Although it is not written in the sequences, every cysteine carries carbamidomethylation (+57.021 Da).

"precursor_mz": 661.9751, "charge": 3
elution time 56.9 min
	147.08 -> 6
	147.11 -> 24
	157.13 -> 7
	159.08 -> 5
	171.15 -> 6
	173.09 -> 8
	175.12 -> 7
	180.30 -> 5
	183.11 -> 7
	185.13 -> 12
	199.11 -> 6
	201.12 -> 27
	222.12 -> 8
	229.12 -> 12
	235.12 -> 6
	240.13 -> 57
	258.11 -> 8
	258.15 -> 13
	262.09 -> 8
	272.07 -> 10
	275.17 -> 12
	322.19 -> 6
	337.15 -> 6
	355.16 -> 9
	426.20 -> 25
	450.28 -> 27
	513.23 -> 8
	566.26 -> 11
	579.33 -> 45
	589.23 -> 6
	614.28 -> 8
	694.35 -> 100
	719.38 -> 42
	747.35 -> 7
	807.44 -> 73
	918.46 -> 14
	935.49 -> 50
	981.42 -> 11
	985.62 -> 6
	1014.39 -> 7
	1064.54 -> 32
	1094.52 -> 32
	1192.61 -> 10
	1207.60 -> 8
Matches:
#1 EKDASTCQEQLDEFRK - firm, 99%
Molecular formula: C81H130N24O32S
Theoretical neutral mass: 1982.9004 Da
Matched intensity: 69%
Cleavages seen: 9 of 15
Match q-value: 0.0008
Source protein: Microtubule-actin cross-linking factor 1, isoforms 1/2/3/4 (Macf1, Q9QXZ0)
Residues: 4281-4296
Species: Mus musculus
Measured neutral mass: 1982.903 Da
What each peak is: 147.11 y1, 450.28 y3, 579.33 y4, 694.35 y5, 807.44 y6, 935.49 y7, 1064.54 y8, 1192.61 y9, 258.15 b2, 918.46 y7-NH3, 240.13 b2-H2O, 355.16 b3-H2O, 426.20 b4-H2O, 513.23 b5-H2O, 614.28 b6-H2O, 159.08 internal AS, 201.12 internal LD-CO, 229.12 internal LD, 262.09 internal TC

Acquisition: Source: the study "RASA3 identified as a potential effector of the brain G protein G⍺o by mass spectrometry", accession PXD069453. The sample was prepared from Mus musculus. The sample: material: whole brain lysate immunoprecipitate; treatment: anti-Gαo IP, GTPγS; dose: 100 µM nucleotide; extract: gel plug in-gel tryptic digest. The proteins were cleaved with trypsin. MS2 spectra: HCD, acquired on Q Exactive Plus.